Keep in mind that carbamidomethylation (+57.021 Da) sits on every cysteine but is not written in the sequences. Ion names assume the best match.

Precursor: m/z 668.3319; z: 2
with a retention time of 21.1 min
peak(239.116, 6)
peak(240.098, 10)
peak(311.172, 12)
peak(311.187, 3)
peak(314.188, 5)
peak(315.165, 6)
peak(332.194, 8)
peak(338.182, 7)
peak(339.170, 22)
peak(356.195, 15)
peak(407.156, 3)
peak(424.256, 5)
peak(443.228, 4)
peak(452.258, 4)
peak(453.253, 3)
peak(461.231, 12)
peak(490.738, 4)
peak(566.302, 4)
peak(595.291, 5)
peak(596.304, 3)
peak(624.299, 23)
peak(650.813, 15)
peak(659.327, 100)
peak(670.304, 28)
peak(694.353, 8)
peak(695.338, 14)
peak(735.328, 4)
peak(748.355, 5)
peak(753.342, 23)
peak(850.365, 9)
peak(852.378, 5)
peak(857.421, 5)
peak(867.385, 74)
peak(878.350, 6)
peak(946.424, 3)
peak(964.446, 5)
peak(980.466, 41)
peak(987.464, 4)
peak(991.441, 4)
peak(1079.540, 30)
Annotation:
m/z 332.194: y3 +QGK
m/z 461.231: y4 +E
m/z 624.299: y5 +Y
m/z 753.342: y6 +E
m/z 867.385: y7 +N
m/z 980.466: y8 +I
m/z 490.738: y8(2+)
m/z 1079.540: y9 +V
m/z 356.195: b3 +QQV
m/z 315.165: y3-NH3
m/z 443.228: y4-H2O
m/z 735.328: y6-H2O
m/z 850.365: y7-NH3
m/z 595.291: y10-H2O(2+)
m/z 239.116: b2-H2O
m/z 240.098: b2-NH3
m/z 338.182: b3-H2O
m/z 339.170: b3-NH3
m/z 694.353: b6-H2O
m/z 695.338: b6-NH3
m/z 857.421: b7-H2O
m/z 659.327: precursor-H2O(2+)
m/z 407.156: internal NEY
Possible peptides:
* QQVINEYEQGK [0.99]
Mods: none | Chemical formula: C57H90N16O21 | Monoisotopic mass: 1334.6466 Da | Share of listed intensity explained: 79% | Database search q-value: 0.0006 | Order not shown by the fragments: Q9-K11

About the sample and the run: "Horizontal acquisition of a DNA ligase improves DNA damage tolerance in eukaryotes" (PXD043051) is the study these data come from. The material is from Adineta vaga. Experimental condition: material: whole animal soluble protein extract. The peptides result from digestion with trypsin. Instrument: timsTOF Pro.